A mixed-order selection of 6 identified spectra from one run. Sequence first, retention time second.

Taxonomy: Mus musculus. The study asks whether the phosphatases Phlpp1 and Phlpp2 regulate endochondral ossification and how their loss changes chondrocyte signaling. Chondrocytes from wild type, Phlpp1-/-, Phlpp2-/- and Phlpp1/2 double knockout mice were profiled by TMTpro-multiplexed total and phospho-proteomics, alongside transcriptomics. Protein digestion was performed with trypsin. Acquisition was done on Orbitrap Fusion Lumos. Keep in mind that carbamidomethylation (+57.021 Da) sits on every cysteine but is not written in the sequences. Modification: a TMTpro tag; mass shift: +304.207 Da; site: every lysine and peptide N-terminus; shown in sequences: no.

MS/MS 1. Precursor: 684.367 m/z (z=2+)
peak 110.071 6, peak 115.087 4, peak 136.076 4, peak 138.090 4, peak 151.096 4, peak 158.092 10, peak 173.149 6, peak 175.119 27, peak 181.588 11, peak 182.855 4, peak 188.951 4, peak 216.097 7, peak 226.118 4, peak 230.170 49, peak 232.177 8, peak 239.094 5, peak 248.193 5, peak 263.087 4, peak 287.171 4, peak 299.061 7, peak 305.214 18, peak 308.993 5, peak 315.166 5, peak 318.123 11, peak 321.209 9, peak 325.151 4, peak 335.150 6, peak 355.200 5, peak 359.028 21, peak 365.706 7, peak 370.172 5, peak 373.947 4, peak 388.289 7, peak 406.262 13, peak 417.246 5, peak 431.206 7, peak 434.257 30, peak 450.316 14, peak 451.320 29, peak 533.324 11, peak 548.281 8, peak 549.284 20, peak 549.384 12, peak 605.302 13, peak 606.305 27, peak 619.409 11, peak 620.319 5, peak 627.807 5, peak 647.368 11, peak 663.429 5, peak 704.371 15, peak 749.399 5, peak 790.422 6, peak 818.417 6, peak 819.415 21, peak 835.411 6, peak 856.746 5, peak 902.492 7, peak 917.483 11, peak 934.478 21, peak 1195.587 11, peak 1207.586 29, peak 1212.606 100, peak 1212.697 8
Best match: EVNTATLCR
Estimated probability: 99%
Alternative assignments: none close
Identified fragments: 434.257 [b1], 175.119 [y1], 934.478 [y8], 549.284 [y4], 305.214 [whole tag], 406.262 [a1], 647.368 [b3], 318.123 [y2-NH3], 533.324 [b2], 158.092 [y1-NH3], 431.206 [y3-NH3], 902.492 [b6-H2O], 335.150 [y2], 835.411 [y7], 620.319 [y5], 315.166 [int VNT]
tR = 48.1 min

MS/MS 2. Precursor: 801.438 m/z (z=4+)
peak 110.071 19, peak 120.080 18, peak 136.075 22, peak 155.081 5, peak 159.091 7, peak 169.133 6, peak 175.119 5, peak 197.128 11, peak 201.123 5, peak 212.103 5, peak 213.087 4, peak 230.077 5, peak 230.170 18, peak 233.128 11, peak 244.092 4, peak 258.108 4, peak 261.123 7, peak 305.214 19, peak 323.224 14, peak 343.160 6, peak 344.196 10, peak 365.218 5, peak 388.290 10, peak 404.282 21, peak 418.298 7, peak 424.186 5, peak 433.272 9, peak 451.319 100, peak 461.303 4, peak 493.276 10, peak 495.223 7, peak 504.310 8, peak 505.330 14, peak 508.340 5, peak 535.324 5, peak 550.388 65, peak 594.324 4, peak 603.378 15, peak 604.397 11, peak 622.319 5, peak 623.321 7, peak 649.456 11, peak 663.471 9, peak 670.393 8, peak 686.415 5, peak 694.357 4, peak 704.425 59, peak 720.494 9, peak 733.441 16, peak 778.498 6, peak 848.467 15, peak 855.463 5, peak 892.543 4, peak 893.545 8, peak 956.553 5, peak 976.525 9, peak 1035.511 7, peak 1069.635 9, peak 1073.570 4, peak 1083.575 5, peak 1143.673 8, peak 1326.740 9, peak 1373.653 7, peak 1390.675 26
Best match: VTVEDQNDNAPVFVNLPYYAVVK
Estimated probability: 99%
Alternative assignments: none close
Identified fragments: 451.319 [y1], 550.388 [y2], 1390.675 [b10], 136.075 [immonium Y], 404.282 [b1], 305.214 [whole tag], 120.080 [immonium F], 733.441 [b4], 848.467 [b5], 505.330 [b2], 649.456 [y3], 233.128 [int PY-CO], 197.128 [int PV], 604.397 [b3], 344.196 [int PVF], 976.525 [b6], 720.494 [y4], 670.393 [int PVFVNL], 1143.673 [y7], 1373.653 [b10-NH3], 261.123 [int PY], 495.223 [int PYYA], 169.133 [int PV-CO], 424.186 [int PYY], 201.123 [int TV], 230.077 [int ND], 244.092 [int DQ]
Likely co-fragmented peptide: QAVTPPGLQEAINDLVK, charge 3, m/z 801.14; its peaks: 504.310 [b2], 603.378 [b3], 663.471 [y3], 704.425 [b4], 778.498 [y4], 892.543 [y5]
tR = 116.9 min

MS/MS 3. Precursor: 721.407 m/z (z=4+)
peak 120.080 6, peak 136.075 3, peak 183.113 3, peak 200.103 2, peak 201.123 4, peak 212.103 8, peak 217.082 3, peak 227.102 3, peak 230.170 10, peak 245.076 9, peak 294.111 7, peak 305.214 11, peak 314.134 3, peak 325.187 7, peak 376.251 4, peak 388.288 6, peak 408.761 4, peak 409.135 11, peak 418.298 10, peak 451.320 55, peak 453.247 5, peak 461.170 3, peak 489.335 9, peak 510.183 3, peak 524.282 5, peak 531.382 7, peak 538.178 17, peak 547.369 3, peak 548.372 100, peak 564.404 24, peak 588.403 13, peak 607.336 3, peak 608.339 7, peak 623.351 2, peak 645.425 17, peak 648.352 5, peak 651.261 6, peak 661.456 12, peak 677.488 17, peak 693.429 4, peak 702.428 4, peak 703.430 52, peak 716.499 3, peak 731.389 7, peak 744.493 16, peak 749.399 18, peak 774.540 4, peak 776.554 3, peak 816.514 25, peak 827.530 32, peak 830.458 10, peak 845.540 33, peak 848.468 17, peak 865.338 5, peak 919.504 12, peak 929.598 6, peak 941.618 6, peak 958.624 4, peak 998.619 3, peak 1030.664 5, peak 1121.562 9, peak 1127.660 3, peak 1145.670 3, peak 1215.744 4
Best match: ALVDILSEVPESM[+15.9949]FQEILPK
Estimated probability: 99%
Alternative assignments: none close
Identified fragments: 548.372 [y2], 451.320 [y1], 703.430 [b4], 816.514 [b5], 588.403 [b3], 661.456 [y3], 305.214 [whole tag], 489.335 [b2], 120.080 [immonium F], 929.598 [b6], 201.123 [int LS], 376.251 [b1], 774.540 [y4], 1145.670 [b8], 183.113 [int LS-H2O], 1127.660 [b8-H2O], 227.102 [int PE], 314.134 [int PES], 217.082 [int SE], 461.170 [int PESM[+15.9949]], 998.619 [b7-H2O]
Likely co-fragmented peptide: DLDTVASDMMVLLK, charge 3, m/z 720.40; its peaks: 564.404 [y2], 648.352 [b3], 677.488 [y3], 749.399 [b4], 776.554 [y4], 848.468 [b5], 919.504 [b6], 1121.562 [b8]
tR = 130.5 min

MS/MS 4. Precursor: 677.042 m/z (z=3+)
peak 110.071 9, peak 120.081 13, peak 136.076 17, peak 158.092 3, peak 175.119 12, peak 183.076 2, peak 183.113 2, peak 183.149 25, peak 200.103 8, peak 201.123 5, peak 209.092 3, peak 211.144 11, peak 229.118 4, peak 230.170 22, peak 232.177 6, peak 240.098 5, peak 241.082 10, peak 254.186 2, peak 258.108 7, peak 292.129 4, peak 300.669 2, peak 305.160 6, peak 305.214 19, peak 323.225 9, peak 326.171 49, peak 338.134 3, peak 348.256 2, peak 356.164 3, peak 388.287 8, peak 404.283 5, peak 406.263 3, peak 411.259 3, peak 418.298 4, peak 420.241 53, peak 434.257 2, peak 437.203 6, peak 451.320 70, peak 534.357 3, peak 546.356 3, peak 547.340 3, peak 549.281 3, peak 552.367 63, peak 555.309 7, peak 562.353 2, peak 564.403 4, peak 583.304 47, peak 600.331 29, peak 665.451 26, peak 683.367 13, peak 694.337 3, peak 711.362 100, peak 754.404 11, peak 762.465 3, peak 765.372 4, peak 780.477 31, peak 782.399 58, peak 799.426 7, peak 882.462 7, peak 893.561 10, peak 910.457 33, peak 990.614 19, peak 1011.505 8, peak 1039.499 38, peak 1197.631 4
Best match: DYQAQEPLDLTK
Estimated probability: 99%
Alternative assignments: none close
Identified fragments: 711.362 [b3], 451.320 [y1], 552.367 [y2], 782.399 [b4], 420.241 [b1], 326.171 [int PLD], 583.304 [b2], 1039.499 [b6], 910.457 [b5], 780.477 [y4], 665.451 [y3], 183.149 [int PL-CO], 990.614 [y6], 305.214 [whole tag], 136.076 [immonium Y], 683.367 [a3], 211.144 [int PL], 754.404 [a4], 893.561 [y5], 1011.505 [a6], 200.103 [int QA], 882.462 [a5], 258.108 [int QE], 555.309 [a2], 201.123 [int LD-CO], 240.098 [int QE-H2O], 765.372 [b4-NH3], 292.129 [int YQ], 229.118 [int LD], 762.465 [y4-H2O], 534.357 [y2-H2O], 694.337 [b3-NH3]
tR = 80.1 min

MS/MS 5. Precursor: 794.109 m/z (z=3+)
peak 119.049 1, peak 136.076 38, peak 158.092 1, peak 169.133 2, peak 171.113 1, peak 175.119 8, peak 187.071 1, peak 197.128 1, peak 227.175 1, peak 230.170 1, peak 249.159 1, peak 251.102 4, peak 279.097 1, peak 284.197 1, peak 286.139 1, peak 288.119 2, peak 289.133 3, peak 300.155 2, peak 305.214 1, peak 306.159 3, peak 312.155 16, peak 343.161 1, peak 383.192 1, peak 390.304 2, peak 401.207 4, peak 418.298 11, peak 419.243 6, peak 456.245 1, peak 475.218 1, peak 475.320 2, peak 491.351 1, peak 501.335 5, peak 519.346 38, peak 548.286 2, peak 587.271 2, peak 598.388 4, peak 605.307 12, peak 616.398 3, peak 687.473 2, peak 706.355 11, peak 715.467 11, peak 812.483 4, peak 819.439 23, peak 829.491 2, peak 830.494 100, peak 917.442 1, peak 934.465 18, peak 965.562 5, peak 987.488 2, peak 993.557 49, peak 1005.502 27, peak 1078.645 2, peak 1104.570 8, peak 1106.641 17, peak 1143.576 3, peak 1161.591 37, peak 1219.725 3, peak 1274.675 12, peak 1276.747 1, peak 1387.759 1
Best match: LTPVDYLLGVADLTGELMR
Estimated probability: 99%
Alternative assignments: none close
Identified fragments: 830.494 [b5], 993.557 [b6], 136.076 [immonium Y], 519.346 [b2], 1161.591 [y11], 1005.502 [y9], 819.439 [y7], 934.465 [y8], 1106.641 [b7], 312.155 [int PVD], 1274.675 [y12], 605.307 [y5], 418.298 [b1], 706.355 [y6], 715.467 [b4], 1104.570 [y10], 175.119 [y1], 419.243 [y3], 965.562 [a6], 501.335 [b2-H2O], 812.483 [b5-H2O], 251.102 [int DY-CO], 598.388 [b3-H2O], 289.133 [y2-NH3], 306.159 [y2], 1143.576 [y11-H2O], 616.398 [b3], 1219.725 [b8], 687.473 [a4], 288.119 [int TGE], 390.304 [a1], 300.155 [int ADL], 169.133 [int PV-CO], 548.286 [y4], 987.488 [y9-H2O], 1078.645 [a7], 305.214 [whole tag], 917.442 [y8-NH3], 286.139 [int VAD], 171.113 [int LG], 279.097 [int DY], 343.161 [int GVAD], 197.128 [int PV], 1276.747 [b9], 158.092 [y1-NH3], 475.218 [int PVDY], 284.197 [int LLG], 491.351 [a2], 227.175 [int LL], 1387.759 [y13], 187.071 [int AD]
tR = 134.0 min

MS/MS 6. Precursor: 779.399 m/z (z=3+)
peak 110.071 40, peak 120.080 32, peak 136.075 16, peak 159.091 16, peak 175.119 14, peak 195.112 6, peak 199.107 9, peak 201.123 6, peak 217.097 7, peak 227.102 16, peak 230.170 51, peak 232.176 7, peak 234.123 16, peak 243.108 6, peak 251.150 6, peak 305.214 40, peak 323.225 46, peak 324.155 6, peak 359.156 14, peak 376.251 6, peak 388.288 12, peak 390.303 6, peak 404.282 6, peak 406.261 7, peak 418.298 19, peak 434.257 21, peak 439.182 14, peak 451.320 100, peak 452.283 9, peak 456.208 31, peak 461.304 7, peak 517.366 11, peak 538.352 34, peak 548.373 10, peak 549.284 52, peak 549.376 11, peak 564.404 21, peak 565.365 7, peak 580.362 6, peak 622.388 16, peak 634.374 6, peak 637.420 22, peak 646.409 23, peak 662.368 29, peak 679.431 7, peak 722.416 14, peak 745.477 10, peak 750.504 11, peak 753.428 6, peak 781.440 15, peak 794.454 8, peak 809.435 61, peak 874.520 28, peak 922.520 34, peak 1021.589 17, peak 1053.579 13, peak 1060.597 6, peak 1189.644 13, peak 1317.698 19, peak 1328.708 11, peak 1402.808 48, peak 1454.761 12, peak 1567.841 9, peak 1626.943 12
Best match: LVEVEWEQHLAQNPPEN
Estimated probability: 99%
Alternative assignments: none close
Identified fragments: 305.214 [whole tag], 110.071 [immonium H], 456.208 [y4], 874.520 [b5], 646.409 [b3], 1317.698 [b8], 418.298 [b1], 159.091 [immonium W], 359.156 [y3], 439.182 [y4-NH3], 1189.644 [b7], 1454.761 [b9], 517.366 [b2], 745.477 [b4], 1567.841 [b10], 1060.597 [b6], 390.303 [a1], 324.155 [int PPE]
tR = 95.5 min